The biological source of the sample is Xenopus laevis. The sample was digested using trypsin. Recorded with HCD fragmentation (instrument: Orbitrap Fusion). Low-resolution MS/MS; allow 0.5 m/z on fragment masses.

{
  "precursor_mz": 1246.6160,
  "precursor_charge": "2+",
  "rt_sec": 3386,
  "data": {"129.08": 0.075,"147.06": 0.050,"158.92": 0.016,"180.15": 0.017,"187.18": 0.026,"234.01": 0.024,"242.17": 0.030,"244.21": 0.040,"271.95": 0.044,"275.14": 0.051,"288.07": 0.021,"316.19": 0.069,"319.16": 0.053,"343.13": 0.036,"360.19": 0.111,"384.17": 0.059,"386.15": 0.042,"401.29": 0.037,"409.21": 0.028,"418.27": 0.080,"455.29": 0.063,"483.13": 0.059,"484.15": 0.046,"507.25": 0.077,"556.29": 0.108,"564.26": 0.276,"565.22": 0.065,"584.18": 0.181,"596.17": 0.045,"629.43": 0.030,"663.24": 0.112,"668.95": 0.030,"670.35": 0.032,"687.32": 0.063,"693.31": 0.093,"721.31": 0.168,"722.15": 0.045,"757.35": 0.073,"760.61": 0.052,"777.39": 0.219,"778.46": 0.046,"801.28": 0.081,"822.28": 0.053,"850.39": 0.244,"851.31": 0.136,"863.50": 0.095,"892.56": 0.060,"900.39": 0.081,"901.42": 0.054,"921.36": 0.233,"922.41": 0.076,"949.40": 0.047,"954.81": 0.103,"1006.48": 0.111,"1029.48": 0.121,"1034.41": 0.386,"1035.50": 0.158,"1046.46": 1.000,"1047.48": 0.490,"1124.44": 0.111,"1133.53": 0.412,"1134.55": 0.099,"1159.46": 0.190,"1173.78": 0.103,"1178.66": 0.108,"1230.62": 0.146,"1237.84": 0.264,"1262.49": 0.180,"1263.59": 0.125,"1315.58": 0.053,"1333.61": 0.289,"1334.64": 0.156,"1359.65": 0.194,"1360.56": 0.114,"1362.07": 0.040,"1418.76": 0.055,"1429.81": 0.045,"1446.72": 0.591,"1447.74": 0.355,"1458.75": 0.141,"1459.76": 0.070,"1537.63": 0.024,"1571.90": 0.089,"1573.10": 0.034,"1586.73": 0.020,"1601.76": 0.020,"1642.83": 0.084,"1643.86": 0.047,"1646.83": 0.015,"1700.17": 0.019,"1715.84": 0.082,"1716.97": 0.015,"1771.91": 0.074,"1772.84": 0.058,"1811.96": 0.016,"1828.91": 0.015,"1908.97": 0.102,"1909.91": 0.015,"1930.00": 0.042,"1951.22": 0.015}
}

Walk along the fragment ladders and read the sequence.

From precursor m/z 1246.6160 and charge 2+, the neutral mass comes to 2491.217 Da.

The y-ion series, read from the C-terminus, with a start of 19.018 (water plus a proton):
y1 147.06: +128.04 = K/Q
y3 360.19: +213.13 = a gap that may be G + R, or N + V (this step gives no order)
y4 507.25: +147.06 = F
y5 564.26: +57.01 = G
y6 663.24: +98.98 = V
y7 777.39: +114.15 = N
y8 892.56: +115.17 = D
y9 949.40: +56.84 = G
y10 1046.46: +97.06 = P
y11 1159.46: +113.00 = L/I
y12 1230.62: +71.16 = A
y13 1359.65: +129.03 = E
y14 1458.75: +99.10 = V
y15 1571.90: +113.15 = L/I
y16 1642.83: +70.93 = A
y17 1771.91: +129.08 = E
y18 1908.97: +137.06 = H
Subtract the last y ion from the whole peptide (MH+): 583.25 = unidentified residues

b ladder, starting at 1.007 for a proton, read from the N-terminus:
b(n) 187.18: +186.17 = a gap that may be W, or A + D, or E + G, or S + V (this step gives no order)
b(n) 316.19: +129.01 = E
b(n) 584.18: +267.99 = a gap that may be H + M (this step gives no order)
b(n) 721.31: +137.13 = H
b(n) 850.39: +129.08 = E
b(n) 921.36: +70.97 = A
b(n) 1034.41: +113.05 = L/I
b(n) 1133.53: +99.12 = V
b(n) 1262.49: +128.96 = E
b(n) 1333.61: +71.12 = A
b(n) 1446.72: +113.11 = L/I
b(n) 1715.84: +269.12 = a gap that may be L/I + R (this step gives no order)

Sequence with mass gaps: [gap 186.17]E[gap 267.99]HEALVEALPGDNVGF[gap 213.13](K/Q). Any L could be I.

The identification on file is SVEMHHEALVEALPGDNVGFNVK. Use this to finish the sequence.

SV weighs 186.100, for the gap of 186.17.
MH weighs 268.099, for the gap of 267.99.
NV weighs 213.111, for the gap of 213.13.
Peptide mass: 2491.217 Da (calculated).

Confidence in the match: 99%
Matched peaks: y10 = 1046.46 | b13 = 1446.72 | y10 M+1 = 1047.48 | b10 = 1133.53 | b9 = 1034.41 | b13 M+1 = 1447.74 | b12 = 1333.61 | y5 = 564.26 | precursor-H2O 2+ = 1237.84 | b7 = 850.39 | b8 = 921.36 | y7 = 777.39 | y13 = 1359.65 | y11 = 1159.46 | b5 = 584.18 | b11 = 1262.49 | b6 = 721.31 | b9 M+1 = 1035.50 | b12 M+1 = 1334.64 | y12 = 1230.62 | y14 = 1458.75 | b7 M+1 = 851.31 | b11 M+1 = 1263.59 | y10-NH3 = 1029.48 | y13 M+1 = 1360.56 | y6 = 663.24 | y3 = 360.19 | a9 = 1006.48 | a5 = 556.29 | b22 2+ = 1173.78 | y18 = 1908.97 | b10 M+1 = 1134.55 | a6 = 693.31 | y15 = 1571.90 | y16 = 1642.83 | b16 = 1715.84 | y4 = 507.25 | b8 M+1 = 922.41 | y1-H2O = 129.08 | y17 = 1771.91 | y14 M+1 = 1459.76 | b3 = 316.19 | y5 M+1 = 565.22 | y8 = 892.56 | y17 M+1 = 1772.84 | a13 = 1418.76 | b12-H2O = 1315.58 | a7 = 822.28 | y1 = 147.06 | y9 = 949.40 | y16 M+1 = 1643.86 | y7 M+1 = 778.46 | b6 M+1 = 722.15 | y3-NH3 = 343.13 | y15 M+1 = 1573.10 | b2 = 187.18 | a3 = 288.07 | y18 M+1 = 1909.91 | b16 M+1 = 1716.97